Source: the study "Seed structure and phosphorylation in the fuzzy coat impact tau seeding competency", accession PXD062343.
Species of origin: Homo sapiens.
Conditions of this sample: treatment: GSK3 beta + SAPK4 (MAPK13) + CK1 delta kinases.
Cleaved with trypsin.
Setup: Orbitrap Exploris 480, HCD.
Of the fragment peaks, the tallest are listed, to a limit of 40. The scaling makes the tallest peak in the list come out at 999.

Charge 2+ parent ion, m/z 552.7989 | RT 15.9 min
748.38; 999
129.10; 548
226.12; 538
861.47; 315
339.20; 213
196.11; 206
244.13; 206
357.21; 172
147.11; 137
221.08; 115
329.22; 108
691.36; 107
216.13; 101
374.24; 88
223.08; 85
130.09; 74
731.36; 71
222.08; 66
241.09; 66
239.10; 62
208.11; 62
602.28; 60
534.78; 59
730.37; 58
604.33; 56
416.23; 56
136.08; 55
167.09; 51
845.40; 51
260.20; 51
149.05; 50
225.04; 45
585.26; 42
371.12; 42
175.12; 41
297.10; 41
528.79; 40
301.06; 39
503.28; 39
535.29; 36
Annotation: [(129.10, "y1-H2O"), (130.09, "y1-NH3"), (147.11, "y1"), (216.13, "a2"), (226.12, "b2-H2O"), (244.13, "b2"), (260.20, "y2"), (329.22, "a3"), (339.20, "b3-H2O"), (357.21, "b3"), (374.24, "y3"), (503.28, "y4"), (604.33, "y5"), (691.36, "y6"), (730.37, "y7-H2O"), (731.36, "b7"), (748.38, "y7"), (845.40, "b8"), (861.47, "y8")]
Call: (fo)-SKIGSTENLK
ID confidence: leaning
Not ruled out: S(fo)KIGSTENLK (doubtful)
Same sequence; the site is what is uncertain.
Protein: Microtubule-associated protein tau (MAPT, P10636)
Residues: 575-584
Protein's organism: Homo sapiens